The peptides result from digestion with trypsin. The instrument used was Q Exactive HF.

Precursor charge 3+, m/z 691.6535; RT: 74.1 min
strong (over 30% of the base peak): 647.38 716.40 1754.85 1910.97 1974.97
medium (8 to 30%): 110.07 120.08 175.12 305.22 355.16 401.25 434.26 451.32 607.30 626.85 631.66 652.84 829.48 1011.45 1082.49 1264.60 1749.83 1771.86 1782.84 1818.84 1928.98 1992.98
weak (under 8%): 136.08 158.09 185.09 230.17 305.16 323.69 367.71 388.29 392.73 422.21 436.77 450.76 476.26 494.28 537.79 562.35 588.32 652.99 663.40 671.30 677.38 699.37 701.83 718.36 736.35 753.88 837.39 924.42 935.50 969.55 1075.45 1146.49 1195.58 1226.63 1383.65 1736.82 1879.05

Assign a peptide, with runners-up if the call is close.
#1 [+304.2071]-RADS[+79.9663]LASSTEMAM[+15.9949]FR	95%

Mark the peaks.
120.08,imm F
158.09,y(1)-NH3+
175.12,y(1)+
305.16,y(2)-NH3+
305.22,intact tag
450.76,b(6)-H3PO4++
476.26,y(4)-CH4SO+
494.28,b(7)-H3PO4++
537.79,b(8)-H3PO4++
588.32,b(9)-H3PO4++
607.30,y(5)-CH4SO+
647.38,b(3)+
652.84,b(10)-H3PO4++
671.30,y(5)+
701.83,b(10)++
716.40,b(4)-H3PO4+
718.36,b(11)-H3PO4++
736.35,y(6)-CH4SO+
753.88,b(12)-H3PO4++
829.48,b(5)-H3PO4+
837.39,y(7)-CH4SO+
924.42,y(8)-CH4SO+
1011.45,y(9)-CH4SO+
1075.45,y(9)+
1082.49,y(10)-CH4SO+
1146.49,y(10)+
1195.58,y(11)-CH4SO+

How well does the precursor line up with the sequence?
The computed m/z is 691.6537; the error is therefore -0.3 ppm.

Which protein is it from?
Leucine-rich repeat-containing protein 7 (Lrrc7, P70587), residues 1115 to 1129; the same sequence is also encoded elsewhere (other genes: 4).